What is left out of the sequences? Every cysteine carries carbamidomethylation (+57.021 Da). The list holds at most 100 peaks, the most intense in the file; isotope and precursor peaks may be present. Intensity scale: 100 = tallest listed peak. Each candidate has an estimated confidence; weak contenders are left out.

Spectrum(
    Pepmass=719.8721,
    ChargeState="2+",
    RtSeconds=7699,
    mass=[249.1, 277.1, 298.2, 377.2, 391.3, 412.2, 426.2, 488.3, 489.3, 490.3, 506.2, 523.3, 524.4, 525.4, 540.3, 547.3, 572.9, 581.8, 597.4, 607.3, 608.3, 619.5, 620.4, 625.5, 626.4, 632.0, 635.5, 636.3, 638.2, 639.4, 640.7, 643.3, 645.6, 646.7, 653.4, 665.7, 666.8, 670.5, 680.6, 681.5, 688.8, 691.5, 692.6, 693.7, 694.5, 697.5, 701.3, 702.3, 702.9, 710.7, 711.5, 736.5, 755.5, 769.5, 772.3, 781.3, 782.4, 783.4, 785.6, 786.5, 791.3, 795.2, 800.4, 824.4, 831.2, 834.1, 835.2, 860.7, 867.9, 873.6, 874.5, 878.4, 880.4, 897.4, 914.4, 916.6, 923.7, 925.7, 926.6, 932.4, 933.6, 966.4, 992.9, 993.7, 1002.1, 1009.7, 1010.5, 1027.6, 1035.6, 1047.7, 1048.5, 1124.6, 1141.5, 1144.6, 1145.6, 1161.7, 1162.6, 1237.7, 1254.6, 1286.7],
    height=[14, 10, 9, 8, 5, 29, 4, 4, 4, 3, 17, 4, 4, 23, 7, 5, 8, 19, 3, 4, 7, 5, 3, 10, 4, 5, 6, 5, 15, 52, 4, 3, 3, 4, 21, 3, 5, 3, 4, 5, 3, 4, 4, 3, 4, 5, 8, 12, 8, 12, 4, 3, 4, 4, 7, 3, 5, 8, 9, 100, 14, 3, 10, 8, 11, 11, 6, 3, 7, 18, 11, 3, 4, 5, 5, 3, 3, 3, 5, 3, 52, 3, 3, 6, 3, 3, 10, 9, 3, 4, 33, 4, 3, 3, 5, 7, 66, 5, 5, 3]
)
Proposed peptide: YLNDFFNLNIR(+10)
Confidence: 0.99
Elemental formula: C61[13C]6H97N13[15N]4O18
Error: +1.1 ppm
Bonds covered: 10 of 10
Protein: Uncharacterized protein (NWMN_0842, A0A0H3K7S4)
Residues: 261-271
Order not fixed by the main ion series: none
Assigned peaks: 249.1 a2, 277.1 b2, 298.2 y2, 391.3 b3, 412.2 y3, 488.3 b4-H2O, 506.2 b4, 525.4 y4, 581.8 y9++, 638.2 y10++, 639.4 y5, 653.4 b5, 710.7 precursor-H2O++, 769.5 y6-NH3, 782.4 b6-H2O, 783.4 b6-NH3, 786.5 y6, 800.4 b6, 897.4 b7-NH3, 914.4 b7, 933.6 y7, 1010.5 b8-NH3, 1027.6 b8, 1048.5 y8, 1124.6 b9-NH3, 1144.6 y9-H2O, 1145.6 y9-NH3, 1162.6 y9, 1237.7 b10-NH3, 1254.6 b10

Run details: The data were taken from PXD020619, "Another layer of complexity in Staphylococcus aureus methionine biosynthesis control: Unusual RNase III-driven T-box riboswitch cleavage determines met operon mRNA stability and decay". The biological source of the sample is Staphylococcus aureus subsp. aureus str. Newman. The digesting enzyme was trypsin. Peptides were fragmented with CID. The fragment scans are low resolution (about ±0.5 m/z).